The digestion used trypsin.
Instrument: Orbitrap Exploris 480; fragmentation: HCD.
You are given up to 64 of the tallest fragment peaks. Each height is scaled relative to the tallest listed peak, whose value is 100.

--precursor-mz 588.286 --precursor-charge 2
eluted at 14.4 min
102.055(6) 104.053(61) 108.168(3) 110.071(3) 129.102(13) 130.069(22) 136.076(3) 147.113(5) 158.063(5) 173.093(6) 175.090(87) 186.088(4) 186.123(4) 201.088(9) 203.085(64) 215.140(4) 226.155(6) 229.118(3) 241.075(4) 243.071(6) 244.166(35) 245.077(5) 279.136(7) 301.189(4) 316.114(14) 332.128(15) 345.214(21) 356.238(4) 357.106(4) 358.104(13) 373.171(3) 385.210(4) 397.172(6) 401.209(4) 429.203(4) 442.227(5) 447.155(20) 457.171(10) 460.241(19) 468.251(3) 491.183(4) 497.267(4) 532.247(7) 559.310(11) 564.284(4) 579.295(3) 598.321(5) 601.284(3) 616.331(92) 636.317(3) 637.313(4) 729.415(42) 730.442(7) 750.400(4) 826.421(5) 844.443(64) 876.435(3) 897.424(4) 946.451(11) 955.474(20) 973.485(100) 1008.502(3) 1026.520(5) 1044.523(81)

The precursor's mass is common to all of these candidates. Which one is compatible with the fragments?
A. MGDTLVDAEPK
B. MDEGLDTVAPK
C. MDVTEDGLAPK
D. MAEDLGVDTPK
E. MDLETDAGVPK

Answer: D (MAEDLGVDTPK).

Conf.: 99%
Peak identities:
m/z 102.06: Imm-E
m/z 104.05: Imm-M
m/z 129.10: y1-H2O+
m/z 147.11: y1+
m/z 173.09: internal AE-CO
m/z 175.09: a2+
m/z 201.09: internal AE
m/z 203.09: b2+
m/z 226.16: y2-H2O+
m/z 229.12: internal DL
m/z 244.17: y2+
m/z 245.08: internal ED
m/z 316.11: internal AED
m/z 332.13: b3+
m/z 345.21: y3+
m/z 373.17: internal GVDT
m/z 385.21: internal DLGV
m/z 442.23: y4-H2O+
m/z 447.16: b4+
m/z 460.24: y4+
m/z 559.31: y5+
m/z 598.32: y6-H2O+
m/z 616.33: y6+
m/z 729.42: y7+
m/z 844.44: y8+
m/z 955.47: y9-H2O+
m/z 973.49: y9+
m/z 1026.52: y10-H2O+
m/z 1044.52: y10+